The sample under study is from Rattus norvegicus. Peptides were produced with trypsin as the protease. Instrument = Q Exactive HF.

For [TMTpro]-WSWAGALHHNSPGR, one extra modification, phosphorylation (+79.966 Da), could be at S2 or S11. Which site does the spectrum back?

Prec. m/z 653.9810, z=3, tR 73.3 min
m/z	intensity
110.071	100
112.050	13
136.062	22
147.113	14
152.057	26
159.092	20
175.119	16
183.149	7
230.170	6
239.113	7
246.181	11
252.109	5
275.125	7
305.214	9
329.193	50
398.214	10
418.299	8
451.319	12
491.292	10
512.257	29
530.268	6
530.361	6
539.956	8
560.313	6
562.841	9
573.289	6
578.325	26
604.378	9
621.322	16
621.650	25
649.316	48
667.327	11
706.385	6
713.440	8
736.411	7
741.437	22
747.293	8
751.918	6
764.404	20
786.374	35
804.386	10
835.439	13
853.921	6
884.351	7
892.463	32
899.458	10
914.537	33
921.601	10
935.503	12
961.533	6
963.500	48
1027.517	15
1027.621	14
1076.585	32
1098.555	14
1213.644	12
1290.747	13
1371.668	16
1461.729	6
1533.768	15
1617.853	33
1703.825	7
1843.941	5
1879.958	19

A fit to b5+ at 892.463, b6+ at 963.500 and b7+ at 1076.585 is obtained with S11 and not with S2. The site of modification is S11; the peptide is [TMTpro]-WSWAGALHHNS[Phospho]PGR.

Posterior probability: 0.99
Peak assignments: imm H 110.071 | imm W 159.092 | y1+ 175.119 | int HN 252.109 | int HH 275.125 | whole tag 305.214 | y3+ 329.193 | y4-H3PO4+ 398.214 | b1+ 491.292 | y5-H3PO4+ 512.257 | b2-H2O+ 560.313 | b2+ 578.325 | precursor-H3PO4+++ 621.322 | y6-H3PO4+ 649.316 | a3+ 736.411 | y6+ 747.293 | b3+ 764.404 | y7-H3PO4+ 786.374 | b4+ 835.439 | y7+ 884.351 | b5+ 892.463 | y8-H3PO4+ 899.458 | a6+ 935.503 | b6+ 963.500 | y10-H3PO4+ 1027.517 | b7+ 1076.585 | y11-H3PO4+ 1098.555 | b8+ 1213.644 | y13-H3PO4+ 1371.668 | b11-H3PO4+ 1533.768